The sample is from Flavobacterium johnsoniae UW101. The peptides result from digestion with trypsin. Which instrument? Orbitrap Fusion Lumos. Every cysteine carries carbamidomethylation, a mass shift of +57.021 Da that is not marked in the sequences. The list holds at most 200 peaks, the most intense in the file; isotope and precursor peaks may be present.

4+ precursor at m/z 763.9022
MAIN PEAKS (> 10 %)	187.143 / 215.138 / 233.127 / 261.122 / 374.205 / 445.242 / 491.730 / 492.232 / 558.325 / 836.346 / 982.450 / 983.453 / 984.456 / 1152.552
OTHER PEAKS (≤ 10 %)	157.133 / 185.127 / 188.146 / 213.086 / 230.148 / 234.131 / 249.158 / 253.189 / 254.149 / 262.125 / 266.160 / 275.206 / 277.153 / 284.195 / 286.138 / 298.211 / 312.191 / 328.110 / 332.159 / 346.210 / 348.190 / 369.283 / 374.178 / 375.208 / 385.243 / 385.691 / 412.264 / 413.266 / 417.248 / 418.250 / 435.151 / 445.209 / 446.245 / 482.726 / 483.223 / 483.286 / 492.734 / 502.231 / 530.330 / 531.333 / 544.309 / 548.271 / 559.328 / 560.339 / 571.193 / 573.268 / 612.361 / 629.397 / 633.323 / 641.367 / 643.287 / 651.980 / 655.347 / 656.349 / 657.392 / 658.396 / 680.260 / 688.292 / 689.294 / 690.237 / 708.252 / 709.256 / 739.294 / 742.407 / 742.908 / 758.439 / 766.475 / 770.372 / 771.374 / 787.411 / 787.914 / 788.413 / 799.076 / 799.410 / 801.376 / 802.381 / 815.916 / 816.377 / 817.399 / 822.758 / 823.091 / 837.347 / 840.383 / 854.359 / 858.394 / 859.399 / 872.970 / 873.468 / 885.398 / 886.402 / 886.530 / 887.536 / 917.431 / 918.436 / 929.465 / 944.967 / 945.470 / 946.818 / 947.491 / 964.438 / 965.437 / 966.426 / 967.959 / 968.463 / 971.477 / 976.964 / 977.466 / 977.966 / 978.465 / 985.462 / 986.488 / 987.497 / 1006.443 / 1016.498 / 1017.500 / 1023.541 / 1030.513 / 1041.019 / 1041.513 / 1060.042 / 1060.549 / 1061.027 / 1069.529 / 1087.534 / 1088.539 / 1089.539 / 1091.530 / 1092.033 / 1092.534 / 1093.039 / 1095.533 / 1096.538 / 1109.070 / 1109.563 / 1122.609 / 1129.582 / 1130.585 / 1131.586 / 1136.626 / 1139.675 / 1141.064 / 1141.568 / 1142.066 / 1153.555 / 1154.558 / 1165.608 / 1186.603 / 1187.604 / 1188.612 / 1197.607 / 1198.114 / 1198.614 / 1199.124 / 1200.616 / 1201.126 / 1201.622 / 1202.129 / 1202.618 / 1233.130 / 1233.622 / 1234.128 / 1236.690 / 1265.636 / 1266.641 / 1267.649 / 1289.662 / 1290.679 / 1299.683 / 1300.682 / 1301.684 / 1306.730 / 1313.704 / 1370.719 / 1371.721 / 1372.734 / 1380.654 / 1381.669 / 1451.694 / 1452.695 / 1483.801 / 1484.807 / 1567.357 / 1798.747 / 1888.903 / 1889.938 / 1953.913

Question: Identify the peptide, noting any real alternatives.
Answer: TLPYIALVTKPGVTM[+15.9949]ADLGIPDDNEHKK
Est. probability: 0.99

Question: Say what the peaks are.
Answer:
mz,ion
157.133,internal IA-CO
185.127,internal IA
187.143,a2
188.146,a2 M+1
213.086,internal PD
215.138,b2
230.148,internal TK
233.127,internal PY-CO
234.131,internal PY-CO M+1
249.158,internal YI-CO
254.149,internal PGV
261.122,internal PY
262.125,internal PY M+1
266.160,internal HK
275.206,y2
277.153,internal YI
284.195,a3
286.138,internal DLG
298.211,internal IAL
312.191,b3
328.110,internal PDD
348.190,internal YIA
374.205,internal LPY
375.208,internal LPY M+1
385.243,internal ALVT
385.691,y6^2+
412.264,y3
413.266,y3 M+1
435.151,internal TM[+15.9949]AD
445.242,internal PYIA
446.245,internal PYIA M+1
482.726,y8-H2O^2+
483.223,y8-NH3^2+
491.730,y8^2+
492.232,y8^2+ M+1
492.734,y8^2+ M+2
502.231,internal PGVTM[+15.9949]
548.271,y9^2+
558.325,internal PYIAL
559.328,internal PYIAL M+1
571.193,internal PDDNE
573.268,internal PGVTM[+15.9949]A
633.323,y11^2+
641.367,b6-H2O
655.347,y5
656.349,y5 M+1
657.392,internal PYIALV
658.396,internal PYIALV M+1
708.252,internal PDDNEH
709.256,internal PDDNEH M+1
770.372,y6
771.374,y6 M+1
885.398,y7
886.402,y7 M+1
944.967,y18-CH4SO^2+
945.470,y18-CH4SO^2+ M+1
946.818,y26^3+
964.438,y8-H2O
965.437,y8-H2O M+1
967.959,y18-H2O^2+
968.463,y18-H2O^2+ M+1
976.964,y18^2+
977.466,y18^2+ M+1
977.966,y18^2+ M+2
978.465,y18^2+ M+3
982.450,y8
983.453,y8 M+1
984.456,y8 M+2
985.462,y8 M+3
1041.019,y19^2+
1041.513,y19^2+ M+1
1091.530,y20^2+
1092.033,y20^2+ M+1
1092.534,y20^2+ M+2
1093.039,y20^2+ M+3
1095.533,y9
1096.538,y9 M+1
1109.070,y21-CH4SO^2+
1109.563,y21-CH4SO^2+ M+1
1141.064,y21^2+
1141.568,y21^2+ M+1
1142.066,y21^2+ M+2
1152.552,y10
1153.555,y10 M+1
1154.558,y10 M+2
1165.608,y22-CH4SO^2+
1197.607,y22^2+
1198.114,y22^2+ M+1
1198.614,y22^2+ M+2
1199.124,y22^2+ M+3
1201.126,y23-CH4SO^2+
1233.130,y23^2+
1233.622,y23^2+ M+1
1234.128,y23^2+ M+2
1265.636,y11
1266.641,y11 M+1
1267.649,y11 M+2
1289.662,y24^2+
1380.654,y12
1381.669,y12 M+1
1451.694,y13
1452.695,y13 M+1

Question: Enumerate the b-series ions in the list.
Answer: b2 and b3.

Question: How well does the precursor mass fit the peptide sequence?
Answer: The calculated value is m/z 763.9060, and the resulting error is -5.0 ppm.

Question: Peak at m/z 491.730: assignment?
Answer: m/z 491.730 = y8^2+; the last 8 residues (PDDNEHKK), charge 2+.

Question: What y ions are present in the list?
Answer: y2, y3, y5, y6, y7, y8, y9, y10, y11, y12, y13, y18, y19, y20, y21, y22, y23, y24 and y26.